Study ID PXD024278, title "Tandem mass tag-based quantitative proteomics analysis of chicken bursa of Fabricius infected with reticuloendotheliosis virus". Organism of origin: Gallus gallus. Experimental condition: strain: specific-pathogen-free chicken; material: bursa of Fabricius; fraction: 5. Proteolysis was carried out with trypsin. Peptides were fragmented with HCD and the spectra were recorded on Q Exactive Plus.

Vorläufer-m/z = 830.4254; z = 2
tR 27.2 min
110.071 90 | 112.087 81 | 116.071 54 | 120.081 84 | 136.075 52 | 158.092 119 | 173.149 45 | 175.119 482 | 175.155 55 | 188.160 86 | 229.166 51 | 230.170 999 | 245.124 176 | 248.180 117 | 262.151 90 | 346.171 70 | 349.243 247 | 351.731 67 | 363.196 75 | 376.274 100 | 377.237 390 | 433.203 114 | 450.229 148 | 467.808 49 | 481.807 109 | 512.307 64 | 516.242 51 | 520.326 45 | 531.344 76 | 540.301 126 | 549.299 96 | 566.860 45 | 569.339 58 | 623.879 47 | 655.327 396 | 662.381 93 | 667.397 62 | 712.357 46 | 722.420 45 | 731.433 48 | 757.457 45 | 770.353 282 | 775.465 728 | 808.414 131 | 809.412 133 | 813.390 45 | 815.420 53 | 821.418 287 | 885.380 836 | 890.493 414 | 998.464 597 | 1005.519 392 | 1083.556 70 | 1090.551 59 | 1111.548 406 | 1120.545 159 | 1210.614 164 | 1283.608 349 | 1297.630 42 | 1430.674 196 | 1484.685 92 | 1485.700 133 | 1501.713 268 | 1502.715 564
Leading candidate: [TMT6plex]-FYDDDLLVSTSR
Chance of being right: 0.99
Calculated mass: 1658.8355 Da | Error: +0.5 ppm | Backbone bonds with an ion: 11 of 11
Explained peaks:
110.071 90 = n/a | 112.087 81 = immonium R-NH3 | 116.071 54 = n/a | 120.081 84 = immonium F | 136.075 52 = immonium Y | 158.092 119 = y(1)-NH3 | 173.149 45 = n/a | 175.119 482 = y(1) | 175.155 55 = n/a | 188.160 86 = n/a | 229.166 51 = n/a | 230.170 999 = tag ion | 245.124 176 = y(2)-NH3 | 248.180 117 = n/a | 262.151 90 = y(2) | 346.171 70 = y(3)-NH3 | 349.243 247 = a(1) | 351.731 67 = n/a | 363.196 75 = y(3) | 376.274 100 = n/a | 377.237 390 = b(1) | 433.203 114 = y(4)-NH3 | 450.229 148 = y(4) | 467.808 49 = n/a | 481.807 109 = n/a | 512.307 64 = a(2) | 516.242 51 = n/a | 520.326 45 = n/a | 531.344 76 = n/a | 540.301 126 = b(2) | 549.299 96 = y(5) | 566.860 45 = n/a | 569.339 58 = n/a | 623.879 47 = n/a | 655.327 396 = b(3) | 662.381 93 = y(6) | 667.397 62 = n/a | 712.357 46 = n/a | 722.420 45 = n/a | 731.433 48 = n/a | 757.457 45 = y(7)-H2O | 770.353 282 = b(4) | 775.465 728 = y(7) | 808.414 131 = n/a | 809.412 133 = n/a | 813.390 45 = n/a | 815.420 53 = n/a | 821.418 287 = p-H2O^2 | 885.380 836 = b(5) | 890.493 414 = y(8) | 998.464 597 = b(6) | 1005.519 392 = y(9) | 1083.556 70 = a(7) | 1090.551 59 = n/a | 1111.548 406 = b(7) | 1120.545 159 = y(10) | 1210.614 164 = b(8) | 1283.608 349 = y(11) | 1297.630 42 = n/a | 1430.674 196 = n/a | 1484.685 92 = n/a | 1485.700 133 = n/a | 1501.713 268 = n/a | 1502.715 564 = n/a